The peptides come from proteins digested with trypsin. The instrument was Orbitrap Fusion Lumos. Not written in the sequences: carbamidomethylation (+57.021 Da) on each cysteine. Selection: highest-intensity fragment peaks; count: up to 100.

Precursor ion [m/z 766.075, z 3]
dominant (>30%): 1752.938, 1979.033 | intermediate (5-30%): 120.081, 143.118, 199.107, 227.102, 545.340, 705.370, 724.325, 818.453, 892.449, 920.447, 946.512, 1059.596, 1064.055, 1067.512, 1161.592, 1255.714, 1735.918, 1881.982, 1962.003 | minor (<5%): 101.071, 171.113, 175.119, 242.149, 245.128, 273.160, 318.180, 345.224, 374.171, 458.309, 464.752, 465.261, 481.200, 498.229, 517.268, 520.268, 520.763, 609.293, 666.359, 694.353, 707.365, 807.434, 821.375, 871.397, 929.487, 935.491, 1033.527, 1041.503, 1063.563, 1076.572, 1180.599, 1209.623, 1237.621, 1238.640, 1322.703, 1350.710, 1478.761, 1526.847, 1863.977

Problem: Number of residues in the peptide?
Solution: Peptide length = 20 residues.

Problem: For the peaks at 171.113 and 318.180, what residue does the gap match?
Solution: The spacing comes out at 147.067. That corresponds to phenylalanine (F), residue mass 147.068.

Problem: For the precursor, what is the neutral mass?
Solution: It is 2295.203 Da, since (m/z − 1.00728) × 3 gives that value.

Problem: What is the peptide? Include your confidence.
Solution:
* GIFPEPERDPVIQICSLGLR (0.99)

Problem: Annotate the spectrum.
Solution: [(101.07, "Q immonium"), (120.08, "F immonium"), (143.12, "a2"), (171.11, "b2"), (175.12, "y1"), (199.11, "int. PE-CO"), (227.10, "int. PE"), (242.15, "int. IQ"), (245.13, "int. FP"), (318.18, "b3"), (345.22, "y3"), (374.17, "int. FPE"), (458.31, "y4"), (464.75, "y8-H2O++"), (498.23, "int. PERD"), (545.34, "y5"), (694.35, "int. PERDPV"), (705.37, "y6"), (724.33, "int. PEPERD"), (818.45, "y7"), (929.49, "y8-NH3"), (946.51, "y8"), (1041.50, "b9"), (1059.60, "y9"), (1063.56, "y18++"), (1064.06, "y18++ isotope"), (1209.62, "a11"), (1237.62, "b11"), (1255.71, "y11"), (1322.70, "a12"), (1350.71, "b12"), (1478.76, "b13"), (1526.85, "y13"), (1735.92, "y15-NH3"), (1752.94, "y15"), (1863.98, "y16-H2O"), (1881.98, "y16"), (1962.00, "y17-NH3"), (1979.03, "y17")]

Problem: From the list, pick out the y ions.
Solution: y1, y3, y4, y5, y6, y7, y8, y9, y11, y13, y15, y16, y17 and y18.

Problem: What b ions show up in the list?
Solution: b2, b3, b9, b11, b12 and b13.